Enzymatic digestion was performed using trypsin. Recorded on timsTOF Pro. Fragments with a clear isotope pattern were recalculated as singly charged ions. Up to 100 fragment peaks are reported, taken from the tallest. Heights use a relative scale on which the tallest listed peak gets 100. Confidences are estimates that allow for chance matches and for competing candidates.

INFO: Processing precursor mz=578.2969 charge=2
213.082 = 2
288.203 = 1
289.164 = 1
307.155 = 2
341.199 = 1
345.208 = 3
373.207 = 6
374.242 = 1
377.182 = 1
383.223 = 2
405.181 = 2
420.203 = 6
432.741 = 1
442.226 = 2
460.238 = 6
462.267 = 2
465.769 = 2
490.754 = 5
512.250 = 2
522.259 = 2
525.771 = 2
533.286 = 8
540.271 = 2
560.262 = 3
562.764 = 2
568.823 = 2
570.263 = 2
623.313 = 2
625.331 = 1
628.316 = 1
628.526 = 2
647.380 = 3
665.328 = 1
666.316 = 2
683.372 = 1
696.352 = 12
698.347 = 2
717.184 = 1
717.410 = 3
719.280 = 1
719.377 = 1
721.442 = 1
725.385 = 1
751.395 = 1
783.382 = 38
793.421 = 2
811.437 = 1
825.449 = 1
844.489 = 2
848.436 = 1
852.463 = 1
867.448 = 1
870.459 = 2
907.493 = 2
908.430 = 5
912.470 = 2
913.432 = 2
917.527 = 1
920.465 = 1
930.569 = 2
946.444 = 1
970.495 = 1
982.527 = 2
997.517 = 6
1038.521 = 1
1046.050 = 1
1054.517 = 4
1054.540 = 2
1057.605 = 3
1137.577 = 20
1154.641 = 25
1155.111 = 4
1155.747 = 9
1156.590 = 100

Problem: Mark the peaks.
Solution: 289.16 y2, 420.20 y3, 533.29 y4, 696.35 y5, 783.38 y6, 997.52 y7, 1054.54 y8, 373.21 b3, 460.24 b4, 623.31 b5, 490.75 y7-NH3^2, 442.23 b4-H2O, 345.21 a3, 522.26 internal GK(+86.04)SY

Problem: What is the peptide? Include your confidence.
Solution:
1. TGK(+86.04)SYLMNR (confidence 90%)

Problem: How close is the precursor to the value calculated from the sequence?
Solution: Theory gives m/z 578.2950; the error is then +3.3 ppm.

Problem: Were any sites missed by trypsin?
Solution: No missed sites.

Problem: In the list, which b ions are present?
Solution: b3, b4 and b5.

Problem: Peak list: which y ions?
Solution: y2, y3, y4, y5, y6, y7 and y8.